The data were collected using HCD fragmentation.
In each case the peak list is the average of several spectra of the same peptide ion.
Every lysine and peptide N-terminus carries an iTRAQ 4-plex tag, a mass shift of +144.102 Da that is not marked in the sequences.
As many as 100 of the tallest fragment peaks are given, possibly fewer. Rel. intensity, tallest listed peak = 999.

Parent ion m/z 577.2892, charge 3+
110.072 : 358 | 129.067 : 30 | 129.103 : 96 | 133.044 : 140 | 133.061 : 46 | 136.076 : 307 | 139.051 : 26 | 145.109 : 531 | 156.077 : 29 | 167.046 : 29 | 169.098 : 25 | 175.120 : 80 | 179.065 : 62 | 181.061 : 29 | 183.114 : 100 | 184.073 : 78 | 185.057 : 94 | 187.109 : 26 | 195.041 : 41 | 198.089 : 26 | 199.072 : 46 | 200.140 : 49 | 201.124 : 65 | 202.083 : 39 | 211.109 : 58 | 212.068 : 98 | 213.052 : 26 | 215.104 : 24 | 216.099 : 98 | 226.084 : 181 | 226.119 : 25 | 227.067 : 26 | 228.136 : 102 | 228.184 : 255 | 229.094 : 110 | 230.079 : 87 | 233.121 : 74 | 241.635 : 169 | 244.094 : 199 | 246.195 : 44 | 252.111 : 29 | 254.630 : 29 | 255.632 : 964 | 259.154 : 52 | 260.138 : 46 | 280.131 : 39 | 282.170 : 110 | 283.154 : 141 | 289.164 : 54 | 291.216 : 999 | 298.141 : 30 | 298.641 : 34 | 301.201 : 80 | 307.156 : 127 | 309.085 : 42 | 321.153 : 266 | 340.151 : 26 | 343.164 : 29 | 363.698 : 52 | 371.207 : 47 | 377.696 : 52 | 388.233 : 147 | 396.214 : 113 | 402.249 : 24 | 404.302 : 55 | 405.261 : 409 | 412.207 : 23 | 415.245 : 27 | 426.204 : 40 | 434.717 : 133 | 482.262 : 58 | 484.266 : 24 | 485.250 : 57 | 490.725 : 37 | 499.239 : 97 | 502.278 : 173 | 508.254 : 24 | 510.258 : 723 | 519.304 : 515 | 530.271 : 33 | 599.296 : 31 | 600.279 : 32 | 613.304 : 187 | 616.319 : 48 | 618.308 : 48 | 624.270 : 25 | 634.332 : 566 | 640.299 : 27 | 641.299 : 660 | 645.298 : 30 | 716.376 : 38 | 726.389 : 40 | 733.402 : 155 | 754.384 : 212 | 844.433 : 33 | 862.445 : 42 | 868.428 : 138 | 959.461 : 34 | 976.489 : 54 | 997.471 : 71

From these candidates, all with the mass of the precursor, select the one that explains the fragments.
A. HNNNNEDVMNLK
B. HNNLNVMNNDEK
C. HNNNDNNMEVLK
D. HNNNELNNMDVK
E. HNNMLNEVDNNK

Candidate E: HNNMLNEVDNNK. The matched b and y ions number 6 for A, 6 for B, 6 for C, 6 for D and 19 for E.

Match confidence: confident
Annotation: [(291.216, "y1"), (255.632, "b3++"), (510.258, "b3"), (641.299, "b4"), (634.332, "y4"), (145.109, "intact tag"), (519.304, "y3"), (405.261, "y2"), (110.072, "imm(H)"), (321.153, "b4++"), (754.384, "b5"), (244.094, "int. NE"), (613.304, "a4"), (226.084, "int. NE-H2O"), (502.278, "y3-NH3"), (733.402, "y5"), (388.233, "y2-NH3"), (868.428, "b6"), (434.717, "b6++"), (396.214, "b2"), (229.094, "int. NN"), (282.170, "b1"), (228.136, "int. LN"), (216.099, "int. NE-CO"), (499.239, "b7++"), (230.079, "int. DN"), (997.471, "b7"), (482.262, "a3"), (976.489, "y7"), (377.696, "b5++"), (200.140, "int. LN-CO"), (616.319, "y4-H2O"), (862.445, "y6"), (726.389, "a5"), (426.204, "b6-NH3++"), (202.083, "int. DN-CO"), (716.376, "y5-NH3"), (490.725, "b7-NH3++"), (959.461, "y7-NH3"), (844.433, "y6-H2O"), (343.164, "int. NEV"), (187.109, "int. VD-CO"), (624.270, "b4-NH3"), (215.104, "int. VD")]